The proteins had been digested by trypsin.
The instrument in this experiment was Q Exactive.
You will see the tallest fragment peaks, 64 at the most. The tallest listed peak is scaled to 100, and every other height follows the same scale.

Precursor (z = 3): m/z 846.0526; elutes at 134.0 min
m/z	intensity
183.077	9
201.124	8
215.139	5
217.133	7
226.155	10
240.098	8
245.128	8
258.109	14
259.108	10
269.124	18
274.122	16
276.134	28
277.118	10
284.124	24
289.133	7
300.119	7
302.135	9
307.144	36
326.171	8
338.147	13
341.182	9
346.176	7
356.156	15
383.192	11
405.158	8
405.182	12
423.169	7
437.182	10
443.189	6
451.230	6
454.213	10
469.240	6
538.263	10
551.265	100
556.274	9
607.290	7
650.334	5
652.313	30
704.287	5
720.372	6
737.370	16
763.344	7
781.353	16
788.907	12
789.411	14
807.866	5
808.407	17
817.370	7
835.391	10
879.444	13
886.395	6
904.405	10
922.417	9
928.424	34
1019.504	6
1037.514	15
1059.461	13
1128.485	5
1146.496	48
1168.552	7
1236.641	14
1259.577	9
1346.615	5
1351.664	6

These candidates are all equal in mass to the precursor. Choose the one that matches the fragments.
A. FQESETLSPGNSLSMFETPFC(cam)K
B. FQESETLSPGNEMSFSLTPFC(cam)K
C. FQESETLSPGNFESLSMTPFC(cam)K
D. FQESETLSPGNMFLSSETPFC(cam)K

A, peptide FQESETLSPGNSLSMFETPFC(cam)K. Count the b and y ions that match: 15 for A, 10 for B, 10 for C and 11 for D.

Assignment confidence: confident
Identified fragments:
int LS	201.124
int TL	215.139
int PF-28	217.133
int QE-18	240.098
int PF	245.128
int QE	258.109
b2-17	259.108
int PGN	269.124
b2	276.134
int FE	277.118
y2-18	289.133
y2	307.144
int TPF	346.176
int SPGN	356.156
int PFC(cam)	405.158
b3	405.182
y3-17	437.182
y3	454.213
int PGNSL	469.240
y4	551.265
int PGNSLS	556.274
y5	652.313
b6-18	704.287
y6-18	763.344
y6	781.353
y14(2+)	807.866
b7-18	817.370
b7	835.391
b8-18	904.405
b8	922.417
y7	928.424
y8	1059.461
y9-18	1128.485
y9	1146.496
y10	1259.577
y11	1346.615